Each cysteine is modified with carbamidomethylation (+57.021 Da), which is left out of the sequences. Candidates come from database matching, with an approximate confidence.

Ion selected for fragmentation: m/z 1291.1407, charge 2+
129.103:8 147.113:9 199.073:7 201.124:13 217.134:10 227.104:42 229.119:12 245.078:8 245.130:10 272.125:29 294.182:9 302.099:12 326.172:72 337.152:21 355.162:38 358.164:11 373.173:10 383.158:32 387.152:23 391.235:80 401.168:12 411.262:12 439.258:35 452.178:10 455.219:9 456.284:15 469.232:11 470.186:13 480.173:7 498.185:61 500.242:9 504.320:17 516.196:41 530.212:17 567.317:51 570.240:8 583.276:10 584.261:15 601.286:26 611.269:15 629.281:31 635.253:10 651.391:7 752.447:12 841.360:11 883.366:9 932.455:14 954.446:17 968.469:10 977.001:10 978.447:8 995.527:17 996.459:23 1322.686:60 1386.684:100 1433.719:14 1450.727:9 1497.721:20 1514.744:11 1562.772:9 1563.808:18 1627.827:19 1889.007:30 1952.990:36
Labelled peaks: y1 (147.113), y2 (294.182), y3 (391.235), y4 (504.320), y5 (651.391), y9 (995.527), y12 (1386.684), y13 (1514.744), y14 (1627.827), y17 (1952.990), y17^2+ (977.001), b2 (245.078), b3 (302.099), b4 (401.168), b5 (516.196), b6 (629.281), b9 (954.446), y1-H2O (129.103), y12-CH4SO (1322.686), y13-NH3 (1497.721), b4-H2O (383.158), b5-H2O (498.185), b6-H2O (611.269), a4 (373.173), a6 (601.286), internal-DI-CO (201.124), internal-PF-CO (217.134), internal-PE (227.104), internal-DI (229.119), internal-PF (245.130), internal-DGV (272.125), internal-DIP (326.172), internal-DGVD (387.152), internal-IPEV (439.258), internal-DIPE (455.219), internal-PEVLQ (567.317), internal-PFM[Oxidation]GGE (635.253)
Candidate: EDGVDIPEVLQPFM[Oxidation]GGETFLPFK
P(correct): 99%
Chemical formula: C119H177N25O37S | Calculated mass: 2580.2458 Da | Precursor mass error: +8.2 ppm | Matched intensity: 73% | Bond coverage: 14 of 22 | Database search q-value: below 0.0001 | Order not shown by the fragments: E1-D2, P7-V9, P12-M14, G15-T18

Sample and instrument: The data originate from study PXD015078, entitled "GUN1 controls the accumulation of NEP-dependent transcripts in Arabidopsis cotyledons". organism=Arabidopsis thaliana. Sample conditions: strain: Col-0; genotype: wild type; material: seedlings (cotyledons); treatment: lincomycin; time: 6 days after sowing; extract: soluble protein fraction. Protease: trypsin. Measured on Q Exactive.